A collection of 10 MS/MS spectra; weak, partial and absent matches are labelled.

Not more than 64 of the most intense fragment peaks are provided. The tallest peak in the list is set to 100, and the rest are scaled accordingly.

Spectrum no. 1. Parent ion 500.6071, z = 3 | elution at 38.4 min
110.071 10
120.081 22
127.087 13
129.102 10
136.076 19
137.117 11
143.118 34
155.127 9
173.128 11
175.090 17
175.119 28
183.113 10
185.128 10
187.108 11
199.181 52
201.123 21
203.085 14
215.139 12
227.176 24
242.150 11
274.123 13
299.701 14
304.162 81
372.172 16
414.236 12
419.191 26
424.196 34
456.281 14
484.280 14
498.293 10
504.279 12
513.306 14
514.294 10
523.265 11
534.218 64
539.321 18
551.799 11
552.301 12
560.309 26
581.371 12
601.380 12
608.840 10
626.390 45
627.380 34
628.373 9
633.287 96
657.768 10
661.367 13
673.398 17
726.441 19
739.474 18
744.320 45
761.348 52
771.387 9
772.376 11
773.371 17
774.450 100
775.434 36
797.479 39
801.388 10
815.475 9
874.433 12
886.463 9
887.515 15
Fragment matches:
  175.12 y1 +R
  304.16 y2 +E
  419.19 y3 +D
  534.22 y4 +D
  633.29 y5 +V
  761.35 y6 +Q
  874.43 y7 +L
  414.24 b3 +(cam)-LKD
  513.31 b4 +V
  626.39 b5 +L
  739.47 b6 +L
  744.32 y6-NH3
  372.17 y6-H2O(2+)
  143.12 a1
  456.28 KDVL internal
Putative peptide: (cam)-LKDVLLQVDDER
Match confidence: tentative
Alternatives: LK(cam)DVLLQVDDER (speculative); LKD(cam)VLLQVDDER (speculative)
Localization is not certain.

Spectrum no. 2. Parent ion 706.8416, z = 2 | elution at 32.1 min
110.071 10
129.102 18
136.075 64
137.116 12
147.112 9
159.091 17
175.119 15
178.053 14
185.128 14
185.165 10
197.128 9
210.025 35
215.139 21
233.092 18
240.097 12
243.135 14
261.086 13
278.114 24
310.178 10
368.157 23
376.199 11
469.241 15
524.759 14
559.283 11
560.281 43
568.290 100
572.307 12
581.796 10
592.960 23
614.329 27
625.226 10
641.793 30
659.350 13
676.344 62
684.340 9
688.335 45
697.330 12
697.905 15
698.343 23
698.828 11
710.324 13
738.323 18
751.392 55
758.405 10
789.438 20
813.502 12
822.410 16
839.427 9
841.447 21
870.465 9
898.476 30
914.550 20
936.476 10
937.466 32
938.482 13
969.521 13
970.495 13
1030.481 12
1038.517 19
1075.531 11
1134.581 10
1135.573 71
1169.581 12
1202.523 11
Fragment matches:
  185.13 y1 +R(+10)
  614.33 y5
  751.39 y6 +H
  376.20 y6(2+)
  937.47 y7 +W
  469.24 y7(2+)
  1038.52 y8 +T
  1135.57 y9 +P
  568.29 y9(2+)
  278.11 b2 +YN
  559.28 y9-H2O(2+)
  261.09 b2-NH3
  110.07 imm(H)
  136.08 imm(Y)
  159.09 imm(W)
Putative peptide: YNPTWHC(cam)IVGR(+10)
Match confidence: firm

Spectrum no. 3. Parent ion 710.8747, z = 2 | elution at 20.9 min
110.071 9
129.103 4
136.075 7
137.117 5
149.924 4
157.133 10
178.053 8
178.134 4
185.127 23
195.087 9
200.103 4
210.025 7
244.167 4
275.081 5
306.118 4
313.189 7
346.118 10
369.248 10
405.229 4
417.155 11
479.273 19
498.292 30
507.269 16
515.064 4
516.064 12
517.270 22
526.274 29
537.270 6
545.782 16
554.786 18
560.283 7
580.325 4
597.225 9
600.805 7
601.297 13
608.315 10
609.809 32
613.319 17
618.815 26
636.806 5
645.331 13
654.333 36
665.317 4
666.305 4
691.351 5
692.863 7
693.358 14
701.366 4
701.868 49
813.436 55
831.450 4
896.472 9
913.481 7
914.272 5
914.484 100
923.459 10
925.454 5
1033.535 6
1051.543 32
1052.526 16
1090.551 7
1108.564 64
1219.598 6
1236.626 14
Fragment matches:
  369.25 y3 +LAR(+10)
  498.29 y4 +E
  613.32 y5 +D
  813.44 y7 +TV
  914.48 y8 +T
  1051.54 y9 +H
  526.27 y9(2+)
  1108.56 y10 +G
  554.79 y10(2+)
  654.33 y12(2+) +AQ
  185.13 b2 +LA
  313.19 b3 +Q
  507.27 b5 +GH
  608.32 b6 +T
  923.46 b9 +TVD
  1236.63 b12 +ELA
  618.82 b12(2+)
  896.47 y8-H2O
  1033.54 y9-H2O
  517.27 y9-H2O(2+)
  1090.55 y10-H2O
  545.78 y10-H2O(2+)
  645.33 y12-H2O(2+)
  691.35 b7-H2O
  1219.60 b12-NH3
  609.81 b12-H2O(2+)
  157.13 a2
  479.27 a5
  580.33 a6
  701.87 p-H2O(2+)
  195.09 GH internal
  200.10 AQ internal
  110.07 imm(H)
Putative peptide: LAQGHTTVDELAR(+10)
Match confidence: firm

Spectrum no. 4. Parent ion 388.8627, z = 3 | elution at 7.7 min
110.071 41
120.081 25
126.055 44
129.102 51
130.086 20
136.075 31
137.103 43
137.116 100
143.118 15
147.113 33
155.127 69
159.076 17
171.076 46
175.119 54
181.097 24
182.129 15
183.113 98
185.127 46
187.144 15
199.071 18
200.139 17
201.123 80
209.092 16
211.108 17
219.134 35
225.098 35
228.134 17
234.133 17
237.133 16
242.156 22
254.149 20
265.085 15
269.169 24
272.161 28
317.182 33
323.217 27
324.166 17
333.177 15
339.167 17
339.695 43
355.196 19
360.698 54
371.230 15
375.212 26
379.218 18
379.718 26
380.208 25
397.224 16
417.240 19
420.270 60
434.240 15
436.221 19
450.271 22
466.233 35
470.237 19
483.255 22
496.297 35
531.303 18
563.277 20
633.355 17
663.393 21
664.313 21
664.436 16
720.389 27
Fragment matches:
  155.13 y1 +K(+8)
  269.17 y2 +N
  397.22 y3 +Q
  496.30 y4 +V
  633.36 y5 +H
  317.18 y5(2+)
  720.39 y6 +S
  360.70 y6(2+)
  417.24 y7(2+) +L
  137.12 y1-H2O
  379.22 y3-H2O
  199.07 b2-H2O
  324.17 SHV internal
  110.07 imm(H)
Putative peptide: ESDLSHVQNK(+8)
Match confidence: firm

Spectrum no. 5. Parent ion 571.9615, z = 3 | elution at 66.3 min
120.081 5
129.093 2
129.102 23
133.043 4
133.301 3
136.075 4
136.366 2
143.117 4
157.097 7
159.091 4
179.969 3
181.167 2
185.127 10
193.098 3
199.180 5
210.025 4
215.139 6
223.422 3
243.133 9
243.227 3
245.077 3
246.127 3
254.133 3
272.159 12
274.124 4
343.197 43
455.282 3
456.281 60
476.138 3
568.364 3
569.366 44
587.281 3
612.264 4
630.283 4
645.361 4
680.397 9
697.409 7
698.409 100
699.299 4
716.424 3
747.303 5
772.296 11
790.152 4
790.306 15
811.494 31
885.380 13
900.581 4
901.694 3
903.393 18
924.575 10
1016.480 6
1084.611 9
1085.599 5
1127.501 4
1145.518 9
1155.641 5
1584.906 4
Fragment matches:
  185.13 y1 +R(+10)
  272.16 y2 +S
  343.20 y3 +A
  456.28 y4 +L
  569.37 y5 +I
  698.41 y6 +E
  811.49 y7 +I
  924.58 y8 +L
  1084.61 y9 +C(cam)
  1155.64 y10 +A
  157.10 b2 +GV
  630.28 b7
  790.31 b8 +C(cam)
  903.39 b9 +L
  1016.48 b10 +I
  1145.52 b11 +E
  680.40 y6-H2O
  612.26 b7-H2O
  772.30 b8-H2O
  885.38 b9-H2O
  1127.50 b11-H2O
  129.10 a2
  215.14 IE-CO internal
  243.13 IE internal
  245.08 DE internal
  246.13 C(cam)L-CO internal
  274.12 C(cam)L internal
  133.04 imm(C(cam))
Putative peptide: GVGTDEAC(cam)LIEILASR(+10)
Match confidence: firm

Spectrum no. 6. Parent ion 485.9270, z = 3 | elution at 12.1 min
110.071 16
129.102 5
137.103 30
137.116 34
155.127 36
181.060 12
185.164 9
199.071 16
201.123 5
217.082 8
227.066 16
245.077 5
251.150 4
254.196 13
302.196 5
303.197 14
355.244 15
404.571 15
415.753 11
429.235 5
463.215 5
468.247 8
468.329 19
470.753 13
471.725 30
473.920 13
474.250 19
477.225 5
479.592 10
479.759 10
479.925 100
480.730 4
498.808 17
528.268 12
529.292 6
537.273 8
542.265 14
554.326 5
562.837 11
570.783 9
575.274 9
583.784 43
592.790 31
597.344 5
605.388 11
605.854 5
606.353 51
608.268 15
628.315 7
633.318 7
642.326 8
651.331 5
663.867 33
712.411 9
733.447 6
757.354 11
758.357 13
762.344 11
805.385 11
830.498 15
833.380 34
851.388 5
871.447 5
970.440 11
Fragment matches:
  155.13 y1 +K(+8)
  254.20 y2 +V
  355.24 y3 +T
  468.33 y4 +L
  605.39 y5 +H
  303.20 y5(2+)
  733.45 y7 +GA
  830.50 y8 +P
  415.75 y8(2+)
  498.81 y9(2+) +R(+10)
  562.84 y10(2+) +Q
  606.35 y11(2+) +S
  404.57 y11(3+)
  663.87 y12(2+) +D
  245.08 b2 +ED
  851.39 b8
  651.33 b12(2+)
  137.12 y1-H2O
  554.33 y10-NH3(2+)
  597.34 y11-H2O(2+)
  227.07 b2-H2O
  608.27 b5-H2O
  762.34 b7-H2O
  833.38 b8-H2O
  970.44 b9-H2O
  542.27 b10-H2O(2+)
  592.79 b11-H2O(2+)
  642.33 b12-H2O(2+)
  217.08 a2
  479.93 p-H2O(3+)
  201.12 TV internal
  251.15 HL internal
  110.07 imm(H)
Putative peptide: EDSQR(+10)PGAHLTVK(+8)
Match confidence: firm

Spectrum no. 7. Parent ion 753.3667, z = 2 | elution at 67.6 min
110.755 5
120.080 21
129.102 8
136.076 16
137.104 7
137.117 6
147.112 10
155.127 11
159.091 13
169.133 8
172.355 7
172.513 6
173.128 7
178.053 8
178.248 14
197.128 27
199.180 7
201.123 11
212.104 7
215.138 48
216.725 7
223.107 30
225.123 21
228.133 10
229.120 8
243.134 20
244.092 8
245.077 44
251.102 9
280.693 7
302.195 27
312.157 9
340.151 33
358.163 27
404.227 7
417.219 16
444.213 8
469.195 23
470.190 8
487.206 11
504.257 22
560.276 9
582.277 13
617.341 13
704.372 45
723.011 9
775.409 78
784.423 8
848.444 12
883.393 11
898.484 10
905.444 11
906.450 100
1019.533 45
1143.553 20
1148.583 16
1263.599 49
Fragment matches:
  155.13 y1 +K(+8)
  302.20 y2 +F
  417.22 y3 +D
  504.26 y4 +S
  617.34 y5 +L
  704.37 y6 +S
  775.41 y7 +A
  906.45 y8 +M
  1019.53 y9 +L
  1148.58 y10 +E
  1263.60 y11 +D
  243.13 b2 +EL
  358.16 b3 +D
  487.21 b4 +E
  137.12 y1-H2O
  225.12 b2-H2O
  340.15 b3-H2O
  469.20 b4-H2O
  582.28 b5-H2O
  215.14 a2
  173.13 SL-CO internal
  201.12 SL internal
  229.12 LD internal
  245.08 DE internal
  120.08 imm(F)
Putative peptide: ELDELMASLSDFK(+8)
Match confidence: firm

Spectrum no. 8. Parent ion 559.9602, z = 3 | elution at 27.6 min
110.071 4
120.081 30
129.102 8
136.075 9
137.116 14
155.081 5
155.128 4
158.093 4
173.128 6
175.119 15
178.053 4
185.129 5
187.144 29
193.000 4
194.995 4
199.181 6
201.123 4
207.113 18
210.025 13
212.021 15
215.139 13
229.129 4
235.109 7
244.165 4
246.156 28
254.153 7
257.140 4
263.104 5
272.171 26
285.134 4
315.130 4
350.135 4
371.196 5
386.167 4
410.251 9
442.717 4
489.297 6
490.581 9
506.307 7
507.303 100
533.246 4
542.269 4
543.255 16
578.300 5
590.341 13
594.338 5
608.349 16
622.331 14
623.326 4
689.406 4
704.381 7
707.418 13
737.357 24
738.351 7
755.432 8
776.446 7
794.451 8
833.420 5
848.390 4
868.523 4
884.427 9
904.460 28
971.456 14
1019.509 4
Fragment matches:
  155.13 y1 +K(+8)
  410.25 y4 +PSA
  622.33 y6 +DP
  737.36 y7 +D
  884.43 y8 +F
  442.72 y8(2+)
  971.46 y9 +S
  507.30 b5
  254.15 b5(2+)
  608.35 b6 +T
  707.42 b7 +V
  794.45 b8 +S
  137.12 y1-H2O
  489.30 b5-H2O
  590.34 b6-H2O
  689.41 b7-H2O
  776.45 b8-H2O
  173.13 TV-CO internal
  201.12 TV internal
  207.11 SF-CO internal
  235.11 SF internal
  263.10 FD internal
  350.14 SFD internal
  120.08 imm(F)
Putative peptide: LK(+8)GEATVSFDDPPSAK(+8)
Match confidence: firm

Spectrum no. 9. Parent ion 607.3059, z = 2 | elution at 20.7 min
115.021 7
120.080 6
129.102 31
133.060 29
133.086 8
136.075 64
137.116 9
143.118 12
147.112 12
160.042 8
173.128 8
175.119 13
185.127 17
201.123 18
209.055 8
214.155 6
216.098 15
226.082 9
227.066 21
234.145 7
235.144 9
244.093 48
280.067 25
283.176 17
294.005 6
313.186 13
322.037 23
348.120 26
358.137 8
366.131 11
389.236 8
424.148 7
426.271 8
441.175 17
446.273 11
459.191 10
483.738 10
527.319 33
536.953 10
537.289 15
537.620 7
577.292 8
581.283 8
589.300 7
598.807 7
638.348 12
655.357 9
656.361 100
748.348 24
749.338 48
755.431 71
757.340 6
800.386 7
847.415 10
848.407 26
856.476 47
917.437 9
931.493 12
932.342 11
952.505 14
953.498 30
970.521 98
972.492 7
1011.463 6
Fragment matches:
  185.13 y1 +R(+10)
  313.19 y2 +Q
  426.27 y3 +L
  527.32 y4 +T
  656.36 y5 +E
  755.43 y6 +V
  856.48 y7 +T
  970.52 y8 +N
  244.09 b2 +DQ
  358.14 b3 +N
  638.35 y5-H2O
  952.51 y8-H2O
  953.50 y8-NH3
  226.08 b2-H2O
  227.07 b2-NH3
  441.18 b4-H2O
  216.10 a2
  173.13 TV-CO internal
  201.12 TV internal
Putative peptide: DQNTVETLQR(+10)
Match confidence: firm

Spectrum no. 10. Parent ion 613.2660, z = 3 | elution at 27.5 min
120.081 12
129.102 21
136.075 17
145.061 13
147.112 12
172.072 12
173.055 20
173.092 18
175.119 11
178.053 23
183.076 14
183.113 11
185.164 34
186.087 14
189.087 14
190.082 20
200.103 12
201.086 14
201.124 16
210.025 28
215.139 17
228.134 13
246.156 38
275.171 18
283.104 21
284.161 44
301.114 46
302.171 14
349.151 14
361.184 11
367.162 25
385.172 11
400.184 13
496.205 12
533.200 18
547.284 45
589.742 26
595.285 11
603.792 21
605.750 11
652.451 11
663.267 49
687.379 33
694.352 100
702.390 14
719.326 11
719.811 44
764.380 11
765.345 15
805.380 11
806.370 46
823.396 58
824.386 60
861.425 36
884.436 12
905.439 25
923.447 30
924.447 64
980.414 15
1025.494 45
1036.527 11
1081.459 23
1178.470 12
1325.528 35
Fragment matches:
  980.41 y8
  1081.46 y9 +T
  605.75 y10(2+) +E
  1325.53 y11 +N(deam)
  663.27 y11(2+)
  719.81 y12(2+) +I
  173.06 b2 +DG
  301.11 b3 +Q
  400.18 b4 +V
  283.10 b3-H2O
  145.06 a2
Putative peptide: DGQVIN(deam)ETSQHHDDLE
Match confidence: good

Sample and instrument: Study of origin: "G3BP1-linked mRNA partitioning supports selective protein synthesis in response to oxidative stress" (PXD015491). The sample under study is from Homo sapiens. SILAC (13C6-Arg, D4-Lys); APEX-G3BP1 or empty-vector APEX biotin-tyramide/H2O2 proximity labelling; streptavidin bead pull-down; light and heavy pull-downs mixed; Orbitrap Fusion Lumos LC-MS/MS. Proteins were subjected to digestion with trypsin. These are HCD spectra acquired on Orbitrap Fusion Lumos.